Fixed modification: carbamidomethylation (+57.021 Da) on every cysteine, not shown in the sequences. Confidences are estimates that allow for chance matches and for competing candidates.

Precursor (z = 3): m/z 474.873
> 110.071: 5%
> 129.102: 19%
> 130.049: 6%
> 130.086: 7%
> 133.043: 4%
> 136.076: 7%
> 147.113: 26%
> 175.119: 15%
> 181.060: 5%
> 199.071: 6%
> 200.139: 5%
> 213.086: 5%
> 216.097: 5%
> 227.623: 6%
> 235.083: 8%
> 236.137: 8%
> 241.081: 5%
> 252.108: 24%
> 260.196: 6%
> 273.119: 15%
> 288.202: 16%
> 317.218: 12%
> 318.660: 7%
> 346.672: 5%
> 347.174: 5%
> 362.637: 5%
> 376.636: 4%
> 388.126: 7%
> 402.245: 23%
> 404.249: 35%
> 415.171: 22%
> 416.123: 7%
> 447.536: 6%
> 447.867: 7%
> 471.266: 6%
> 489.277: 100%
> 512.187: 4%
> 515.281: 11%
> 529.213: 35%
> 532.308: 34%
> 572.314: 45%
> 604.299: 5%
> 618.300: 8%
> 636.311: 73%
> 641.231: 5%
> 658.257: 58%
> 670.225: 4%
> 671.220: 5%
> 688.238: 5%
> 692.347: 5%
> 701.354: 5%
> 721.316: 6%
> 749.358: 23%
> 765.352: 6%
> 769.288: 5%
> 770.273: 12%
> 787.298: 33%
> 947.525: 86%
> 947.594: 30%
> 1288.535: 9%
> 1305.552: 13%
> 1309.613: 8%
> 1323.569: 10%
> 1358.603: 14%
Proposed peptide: NHYNEEM(ox)SNLR, confident
Mods: oxidation on M7
Intensity explained: 52%
Source protein: Desmoplakin (Dsp, E9Q557)
Taxon: Mus musculus
Observed mass: 1421.597 Da
Residues the ladder does not order: N1-H2
Marked peaks:
> 110.071: 5% = immonium H
> 129.102: 19% = unassigned
> 130.049: 6% = unassigned
> 130.086: 7% = unassigned
> 133.043: 4% = unassigned
> 136.076: 7% = immonium Y
> 147.113: 26% = unassigned
> 175.119: 15% = y1
> 181.060: 5% = unassigned
> 199.071: 6% = unassigned
> 200.139: 5% = unassigned
> 213.086: 5% = unassigned
> 216.097: 5% = unassigned
> 227.623: 6% = unassigned
> 235.083: 8% = b2-NH3
> 236.137: 8% = y4-H2O 2+
> 241.081: 5% = unassigned
> 252.108: 24% = b2
> 260.196: 6% = unassigned
> 273.119: 15% = unassigned
> 288.202: 16% = y2
> 317.218: 12% = unassigned
> 318.660: 7% = y5 2+
> 346.672: 5% = unassigned
> 347.174: 5% = unassigned
> 362.637: 5% = unassigned
> 376.636: 4% = unassigned
> 388.126: 7% = unassigned
> 402.245: 23% = y3
> 404.249: 35% = unassigned
> 415.171: 22% = b3
> 416.123: 7% = unassigned
> 447.536: 6% = unassigned
> 447.867: 7% = unassigned
> 471.266: 6% = y4-H2O
> 489.277: 100% = y4
> 512.187: 4% = b4-NH3
> 515.281: 11% = unassigned
> 529.213: 35% = b4
> 532.308: 34% = unassigned
> 572.314: 45% = y5-CH4SO
> 604.299: 5% = unassigned
> 618.300: 8% = y5-H2O
> 636.311: 73% = y5
> 641.231: 5% = b5-NH3
> 658.257: 58% = b5
> 670.225: 4% = unassigned
> 671.220: 5% = unassigned
> 688.238: 5% = unassigned
> 692.347: 5% = unassigned
> 701.354: 5% = y6-CH4SO
> 721.316: 6% = unassigned
> 749.358: 23% = unassigned
> 765.352: 6% = y6
> 769.288: 5% = b6-H2O
> 770.273: 12% = b6-NH3
> 787.298: 33% = b6
> 947.525: 86% = unassigned
> 947.594: 30% = unassigned
> 1288.535: 9% = unassigned
> 1305.552: 13% = unassigned
> 1309.613: 8% = unassigned
> 1323.569: 10% = unassigned
> 1358.603: 14% = unassigned

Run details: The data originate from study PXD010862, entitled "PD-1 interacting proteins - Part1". Taxon: Mus musculus. Sample details: material: CD4+ effector T cells; extract: Strep-Tactin affinity purification of PD-1 complexes. Protease for the digest: trypsin. The measurements were made on Orbitrap Fusion Lumos. Multiply charged fragments may be listed at their singly charged m/z, since the data were charge-deconvoluted.